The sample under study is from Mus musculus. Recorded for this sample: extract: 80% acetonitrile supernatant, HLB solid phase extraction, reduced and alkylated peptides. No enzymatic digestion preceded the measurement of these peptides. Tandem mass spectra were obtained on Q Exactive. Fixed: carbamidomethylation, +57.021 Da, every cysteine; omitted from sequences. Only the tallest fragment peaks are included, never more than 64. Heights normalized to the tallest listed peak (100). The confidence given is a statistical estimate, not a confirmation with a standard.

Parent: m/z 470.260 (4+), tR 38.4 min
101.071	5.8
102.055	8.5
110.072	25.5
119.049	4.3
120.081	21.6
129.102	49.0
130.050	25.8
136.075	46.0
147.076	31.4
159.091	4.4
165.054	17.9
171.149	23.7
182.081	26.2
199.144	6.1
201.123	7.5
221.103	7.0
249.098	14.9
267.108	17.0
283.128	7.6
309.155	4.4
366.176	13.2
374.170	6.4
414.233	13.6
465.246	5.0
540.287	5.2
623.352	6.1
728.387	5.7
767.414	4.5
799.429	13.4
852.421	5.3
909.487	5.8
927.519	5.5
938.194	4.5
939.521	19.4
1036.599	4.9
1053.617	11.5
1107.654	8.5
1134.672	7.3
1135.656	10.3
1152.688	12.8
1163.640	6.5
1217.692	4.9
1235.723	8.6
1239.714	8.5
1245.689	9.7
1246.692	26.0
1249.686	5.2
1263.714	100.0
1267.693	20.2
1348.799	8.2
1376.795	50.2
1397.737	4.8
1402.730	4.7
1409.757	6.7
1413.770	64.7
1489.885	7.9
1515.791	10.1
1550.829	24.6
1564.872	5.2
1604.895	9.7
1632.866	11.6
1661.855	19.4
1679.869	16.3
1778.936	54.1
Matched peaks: 147.076 -> y1 +Q; 414.233 -> y4 +PGL; 728.387 -> y7 +GKE; 799.429 -> y8 +A; 927.519 -> y9 +K; 1413.770 -> y13; 1550.829 -> y14 +H; 1679.869 -> y15 +E; 1778.936 -> y16 +V; 199.144 -> b2 +VV; 465.246 -> b4 +EH; 130.050 -> y1-NH3; 1661.855 -> y15-H2O; 171.149 -> a2; 366.176 -> int VEH; 374.170 -> int PEF; 101.071 -> imm. Q; 102.055 -> imm. E; 110.072 -> imm. H; 120.081 -> imm. F
Suggested sequence: VVEHPEFLKAGKEPGLQ
P(correct): 99%
Mods: none
Chemical formula: C86H136N22O25
Matched intensity: 39%
Cleavages seen: 9 of 16
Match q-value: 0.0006
Residues whose order the peaks leave open: P5-L8, G11-E13, P14-L16